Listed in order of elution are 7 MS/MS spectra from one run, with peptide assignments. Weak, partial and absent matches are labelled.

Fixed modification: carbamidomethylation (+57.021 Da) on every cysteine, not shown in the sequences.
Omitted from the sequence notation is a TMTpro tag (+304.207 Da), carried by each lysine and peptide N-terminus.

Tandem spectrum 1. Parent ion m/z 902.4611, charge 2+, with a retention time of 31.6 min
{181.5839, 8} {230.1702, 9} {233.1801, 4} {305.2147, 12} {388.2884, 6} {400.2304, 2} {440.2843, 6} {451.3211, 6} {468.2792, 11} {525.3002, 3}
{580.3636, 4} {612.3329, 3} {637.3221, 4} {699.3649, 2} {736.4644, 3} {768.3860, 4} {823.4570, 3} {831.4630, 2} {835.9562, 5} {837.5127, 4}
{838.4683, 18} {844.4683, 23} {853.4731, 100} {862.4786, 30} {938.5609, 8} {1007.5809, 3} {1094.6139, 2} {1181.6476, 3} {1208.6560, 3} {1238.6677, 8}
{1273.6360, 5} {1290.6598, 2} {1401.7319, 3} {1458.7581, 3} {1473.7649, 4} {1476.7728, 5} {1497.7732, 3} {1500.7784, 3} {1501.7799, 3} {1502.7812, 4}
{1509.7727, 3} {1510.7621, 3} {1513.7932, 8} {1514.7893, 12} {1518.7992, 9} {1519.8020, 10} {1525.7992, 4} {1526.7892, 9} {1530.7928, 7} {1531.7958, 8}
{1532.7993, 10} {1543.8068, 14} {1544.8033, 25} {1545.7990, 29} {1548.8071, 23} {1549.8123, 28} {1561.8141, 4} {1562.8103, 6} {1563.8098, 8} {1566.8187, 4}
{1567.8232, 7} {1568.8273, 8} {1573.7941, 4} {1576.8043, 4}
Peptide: YGSSS[Phospho]TTREK
Probability: 0.95
Runners-up: none
Peak assignments: precursor-H3PO4++ (853.4731), intact tag (305.2147), b1 (468.2792), y9-H3PO4 (1238.6677), y5 (938.5609), y1 (451.3211), a1 (440.2843), y4 (837.5127), b5-H3PO4 (768.3860), y2 (580.3636), b3 (612.3329), b2 (525.3002), y6-H3PO4 (1007.5809), y3 (736.4644), y8-H3PO4 (1181.6476), b4 (699.3649), y7-H3PO4 (1094.6139)

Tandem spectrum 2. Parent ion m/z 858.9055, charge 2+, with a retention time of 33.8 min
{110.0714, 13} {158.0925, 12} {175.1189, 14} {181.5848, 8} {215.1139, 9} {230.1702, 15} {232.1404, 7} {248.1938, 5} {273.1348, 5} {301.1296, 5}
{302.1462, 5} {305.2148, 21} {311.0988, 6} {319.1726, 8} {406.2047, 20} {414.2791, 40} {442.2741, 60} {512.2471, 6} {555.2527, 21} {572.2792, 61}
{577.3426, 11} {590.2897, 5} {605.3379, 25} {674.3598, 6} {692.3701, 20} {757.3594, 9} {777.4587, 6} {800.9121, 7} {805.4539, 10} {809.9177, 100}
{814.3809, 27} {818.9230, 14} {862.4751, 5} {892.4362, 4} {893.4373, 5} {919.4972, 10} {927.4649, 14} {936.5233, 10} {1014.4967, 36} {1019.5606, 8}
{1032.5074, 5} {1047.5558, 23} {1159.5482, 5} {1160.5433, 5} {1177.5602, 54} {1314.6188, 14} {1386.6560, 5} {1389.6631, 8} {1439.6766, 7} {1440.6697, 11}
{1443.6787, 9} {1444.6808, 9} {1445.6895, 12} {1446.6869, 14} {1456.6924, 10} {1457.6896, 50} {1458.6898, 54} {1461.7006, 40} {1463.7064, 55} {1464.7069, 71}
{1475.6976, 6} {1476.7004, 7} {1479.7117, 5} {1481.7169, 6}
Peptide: HYSLGGQPS[Phospho]SSGR
Probability: 0.95
Runners-up: none
Peak assignments: precursor-H3PO4++ (809.9177), y6-H3PO4 (572.2792), b1 (442.2741), y12-H3PO4 (1177.5602), a1 (414.2791), y11-H3PO4 (1014.4967), y9-H3PO4 (814.3809), b2 (605.3379), b7 (1047.5558), intact tag (305.2148), y4 (406.2047), b3 (692.3701), y10-H3PO4 (927.4649), y1 (175.1189), imm H (110.0714), y1-NH3 (158.0925), a2 (577.3426), b6 (919.4972), b4 (805.4539), y2-NH3 (215.1139), y8-H3PO4 (757.3594), y3 (319.1726), a7 (1019.5606), y2 (232.1404), b3-H2O (674.3598), a4 (777.4587), b5 (862.4751), y3-NH3 (302.1462)

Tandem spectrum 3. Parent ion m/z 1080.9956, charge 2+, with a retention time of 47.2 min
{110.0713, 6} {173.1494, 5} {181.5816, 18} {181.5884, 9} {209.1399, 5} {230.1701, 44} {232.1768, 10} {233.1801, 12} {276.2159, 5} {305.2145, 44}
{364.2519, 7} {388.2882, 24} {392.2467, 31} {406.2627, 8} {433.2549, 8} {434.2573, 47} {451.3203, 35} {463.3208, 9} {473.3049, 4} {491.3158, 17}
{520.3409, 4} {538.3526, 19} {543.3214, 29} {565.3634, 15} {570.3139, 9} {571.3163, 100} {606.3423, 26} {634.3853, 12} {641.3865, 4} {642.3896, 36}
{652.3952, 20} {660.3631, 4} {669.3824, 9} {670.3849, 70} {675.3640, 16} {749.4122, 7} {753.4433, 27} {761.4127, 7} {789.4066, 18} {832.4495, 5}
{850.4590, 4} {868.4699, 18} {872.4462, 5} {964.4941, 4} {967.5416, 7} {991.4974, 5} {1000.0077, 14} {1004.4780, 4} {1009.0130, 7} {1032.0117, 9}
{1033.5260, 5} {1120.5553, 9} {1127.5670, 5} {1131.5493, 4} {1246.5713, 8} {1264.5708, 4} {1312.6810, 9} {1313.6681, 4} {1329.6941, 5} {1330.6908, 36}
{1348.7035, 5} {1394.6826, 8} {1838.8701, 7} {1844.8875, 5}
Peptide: SVDS[Phospho]NM[Oxidation]CVDTNSK
Probability: 0.99
Runners-up: none
Peak assignments: intact tag (305.2145), y1 (451.3203), b1 (392.2467), y4 (753.4433), b3 (606.3423), y3 (652.3952), y2 (538.3526), b5-H3PO4 (789.4066), y5 (868.4699), b2 (491.3158), b4-H3PO4 (675.3640), y3-H2O (634.3853), a2 (463.3208), precursor-H3PO4++ (1032.0117), a1 (364.2519), y6 (967.5416), y7 (1127.5670), y2-H2O (520.3409), b2-H2O (473.3049), y5-H2O (850.4590)

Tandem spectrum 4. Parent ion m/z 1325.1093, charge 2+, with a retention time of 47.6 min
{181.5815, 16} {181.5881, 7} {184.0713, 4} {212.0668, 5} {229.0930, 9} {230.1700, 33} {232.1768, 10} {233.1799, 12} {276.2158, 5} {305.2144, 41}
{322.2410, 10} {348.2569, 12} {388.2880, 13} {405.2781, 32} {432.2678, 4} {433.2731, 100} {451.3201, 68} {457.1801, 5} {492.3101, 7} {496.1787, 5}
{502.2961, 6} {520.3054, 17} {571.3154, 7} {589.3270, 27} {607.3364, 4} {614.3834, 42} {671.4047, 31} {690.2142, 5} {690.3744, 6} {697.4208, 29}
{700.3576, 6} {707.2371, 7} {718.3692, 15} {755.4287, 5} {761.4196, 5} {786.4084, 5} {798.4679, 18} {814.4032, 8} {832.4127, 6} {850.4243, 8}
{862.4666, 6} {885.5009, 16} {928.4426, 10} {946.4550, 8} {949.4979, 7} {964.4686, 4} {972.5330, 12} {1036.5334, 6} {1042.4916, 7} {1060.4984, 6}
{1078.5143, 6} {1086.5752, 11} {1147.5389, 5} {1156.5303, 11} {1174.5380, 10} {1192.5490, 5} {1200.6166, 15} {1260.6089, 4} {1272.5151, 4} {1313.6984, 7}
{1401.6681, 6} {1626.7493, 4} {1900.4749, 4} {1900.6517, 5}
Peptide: QSS[Phospho]ENNNNINNSSTM[Oxidation]YK
Probability: 0.50
Runners-up: QSSENNNNINNS[Phospho]STM[Oxidation]YK, probability 0.45
Same sequence; the site is what is uncertain.
Peak assignments (top candidate): b1 (433.2731), y1 (451.3201), y2 (614.3834), intact tag (305.2144), a1 (405.2781), y3-CH4SO (697.4208), b3-H3PO4 (589.3270), y4-CH4SO (798.4679), b2 (520.3054), y5-CH4SO (885.5009), y8-CH4SO (1200.6166), b4-H3PO4 (718.3692), y6-CH4SO (972.5330), y7-CH4SO (1086.5752), b8-H3PO4 (1174.5380), internal NN (229.0930), b6-H3PO4 (946.4550), a2 (492.3101), y9-CH4SO (1313.6984), y5 (949.4979), b5-H3PO4 (832.4127), b2-H2O (502.2961), y4 (862.4666), b7-H3PO4 (1060.4984), y6 (1036.5334), b10-H3PO4 (1401.6681), y3 (761.4196), internal NNNN (457.1801), b8 (1272.5151)

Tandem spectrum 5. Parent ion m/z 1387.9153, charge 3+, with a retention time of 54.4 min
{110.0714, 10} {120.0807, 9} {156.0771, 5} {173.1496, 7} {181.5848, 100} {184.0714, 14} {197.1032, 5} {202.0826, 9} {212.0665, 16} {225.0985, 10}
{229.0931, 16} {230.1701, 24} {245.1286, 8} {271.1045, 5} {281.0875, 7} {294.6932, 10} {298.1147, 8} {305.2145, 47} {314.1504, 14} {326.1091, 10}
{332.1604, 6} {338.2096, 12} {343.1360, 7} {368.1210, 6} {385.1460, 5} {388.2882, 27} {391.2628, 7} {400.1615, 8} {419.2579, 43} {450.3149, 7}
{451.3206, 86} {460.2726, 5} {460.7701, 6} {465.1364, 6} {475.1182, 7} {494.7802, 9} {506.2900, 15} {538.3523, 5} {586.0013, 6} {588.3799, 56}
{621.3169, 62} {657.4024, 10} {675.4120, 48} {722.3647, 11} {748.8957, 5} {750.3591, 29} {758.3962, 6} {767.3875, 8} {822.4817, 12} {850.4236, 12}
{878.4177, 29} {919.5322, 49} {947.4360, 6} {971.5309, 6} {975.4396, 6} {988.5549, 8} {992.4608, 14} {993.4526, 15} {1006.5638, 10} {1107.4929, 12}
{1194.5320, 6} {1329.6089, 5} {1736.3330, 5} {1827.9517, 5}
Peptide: NSDEQNNS[Phospho]NNNNNNSSSSNFCSNNNSPFSHK
Probability: 0.30
Runners-up: NSDEQNNSNNNNNNSSSSNFCSNNNS[Phospho]PFSHK, probability 0.30; NSDEQNNSNNNNNNSSSSNFCS[Phospho]NNNSPFSHK, probability 0.05; NSDEQNNSNNNNNNS[Phospho]SSSNFCSNNNSPFSHK, probability 0.05
Same sequence; the site is what is uncertain.
Peak assignments (top candidate): y1 (451.3206), b3 (621.3169), y2 (588.3799), y5 (919.5322), y3 (675.4120), intact tag (305.2145), b1 (419.2579), b5 (878.4177), b4 (750.3591), internal NN (229.0931), b2 (506.2900), b6 (992.4608), internal NS-H2O (184.0714), internal SPF-H2O (314.1504), y3++ (338.2096), y4 (822.4817), a5 (850.4236), a4 (722.3647), y2++ (294.6932), y3-H2O (657.4024), y6 (1006.5638), imm H (110.0714), internal SH (225.0985), internal NS (202.0826), y6-H2O++ (494.7802), imm F (120.0807), y6-H2O (988.5549), internal PF (245.1286), internal NNN (343.1360), a1 (391.2628), b6-NH3 (975.4396), internal SPF (332.1604), y5++ isotope (460.7701), y5++ (460.2726), internal SH-CO (197.1032)

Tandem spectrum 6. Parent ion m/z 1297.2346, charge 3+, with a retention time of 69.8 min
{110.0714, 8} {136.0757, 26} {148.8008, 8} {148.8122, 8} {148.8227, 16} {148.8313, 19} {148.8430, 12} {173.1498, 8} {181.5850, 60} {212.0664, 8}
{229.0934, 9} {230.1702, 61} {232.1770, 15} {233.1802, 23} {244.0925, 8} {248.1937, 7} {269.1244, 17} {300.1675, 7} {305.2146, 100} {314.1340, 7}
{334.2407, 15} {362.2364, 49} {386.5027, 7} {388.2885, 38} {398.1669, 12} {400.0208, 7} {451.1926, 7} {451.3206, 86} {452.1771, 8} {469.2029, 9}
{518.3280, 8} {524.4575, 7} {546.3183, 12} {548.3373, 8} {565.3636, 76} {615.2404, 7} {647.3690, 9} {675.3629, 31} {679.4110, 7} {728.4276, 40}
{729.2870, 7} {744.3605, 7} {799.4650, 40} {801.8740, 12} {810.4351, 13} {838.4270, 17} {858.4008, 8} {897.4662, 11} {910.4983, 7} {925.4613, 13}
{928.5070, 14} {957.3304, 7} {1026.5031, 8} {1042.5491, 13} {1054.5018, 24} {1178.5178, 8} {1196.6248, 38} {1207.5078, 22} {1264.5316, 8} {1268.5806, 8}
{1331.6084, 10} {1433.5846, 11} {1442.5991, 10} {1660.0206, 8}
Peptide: GPSEYSEYNRNNMCYENNS[Phospho]PGNEAYNK
Probability: 0.95
Runners-up: none
Peak assignments: intact tag (305.2146), y1 (451.3206), y2 (565.3636), b1 (362.2364), y3 (728.4276), y4 (799.4650), y8 (1196.6248), b4 (675.3629), imm Y (136.0757), b7 (1054.5018), b5 (838.4270), internal PGN (269.1244), a1 (334.2407), y5 (928.5070), y6 (1042.5491), a5 (810.4351), b6 (925.4613), internal PGNE (398.1669), b3 (546.3183), a6 (897.4662), b9 (1331.6084), a4 (647.3690), internal PGNEA (469.2029), internal NN (229.0934), y2-NH3 (548.3373), b12++ (858.4008), a7 (1026.5031), internal EN (244.0925), a3 (518.3280), internal PSE (314.1340), b10++ (744.3605), y5-H2O (910.4983)

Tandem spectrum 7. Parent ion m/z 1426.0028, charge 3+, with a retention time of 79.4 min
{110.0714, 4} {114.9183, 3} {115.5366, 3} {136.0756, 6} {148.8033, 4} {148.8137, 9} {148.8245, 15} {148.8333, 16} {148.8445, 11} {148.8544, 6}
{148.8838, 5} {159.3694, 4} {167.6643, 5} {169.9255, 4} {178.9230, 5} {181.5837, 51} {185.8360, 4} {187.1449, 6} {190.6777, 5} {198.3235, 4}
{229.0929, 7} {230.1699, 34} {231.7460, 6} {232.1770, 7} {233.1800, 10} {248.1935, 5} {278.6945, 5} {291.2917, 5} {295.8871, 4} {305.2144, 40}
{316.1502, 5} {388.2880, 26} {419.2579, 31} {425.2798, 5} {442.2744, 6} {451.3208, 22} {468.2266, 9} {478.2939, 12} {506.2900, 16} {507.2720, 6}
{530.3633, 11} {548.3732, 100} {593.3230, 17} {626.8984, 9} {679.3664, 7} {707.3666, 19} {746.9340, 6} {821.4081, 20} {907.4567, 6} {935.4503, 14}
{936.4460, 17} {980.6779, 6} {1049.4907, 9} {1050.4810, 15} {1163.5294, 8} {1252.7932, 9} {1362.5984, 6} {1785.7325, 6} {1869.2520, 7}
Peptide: NSSNNNNNNTIVDIS[Phospho]DGDYTNDEEGTNKPK
Probability: 0.35
Runners-up: NSSNNNNNNT[Phospho]IVDISDGDYTNDEEGTNKPK, probability 0.30; NSSNNNNNNTIVDISDGDYT[Phospho]NDEEGTNKPK, probability 0.15; NSSNNNNNNTIVDISDGDY[Phospho]TNDEEGTNKPK, probability 0.05
Same sequence; the site is what is uncertain.
Peak assignments (top candidate): y2 (548.3732), intact tag (305.2144), b1 (419.2579), y1 (451.3208), b5 (821.4081), b4 (707.3666), b3 (593.3230), b2 (506.2900), b6 (935.4503), a2 (478.2939), y2-H2O (530.3633), b7 (1049.4907), y6 (1252.7932), y6++ (626.8984), b8 (1163.5294), internal NN (229.0929), a4 (679.3664), imm Y (136.0756), a6 (907.4567), y3 (980.6779), y8-H2O++ (746.9340)

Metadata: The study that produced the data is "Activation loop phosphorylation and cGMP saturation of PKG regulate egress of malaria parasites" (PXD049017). The sample comes from Plasmodium falciparum 3D7. Conditions of this sample: strain: 3D7; material: schizonts; treatment: compound 2 for 2 h then washout for 15 min; extract: phosphopeptides (SMOAC TiO2 and Fe-NTA), high pH reversed-phase fraction; tmt mix: PKG-GFP control, pkg T695A and pkg T695E lines (rapamycin treated), 3 biological x 2 technical replicates; fraction: 4. Enzyme: trypsin. Mass spectrometer Orbitrap Eclipse, fragmentation HCD.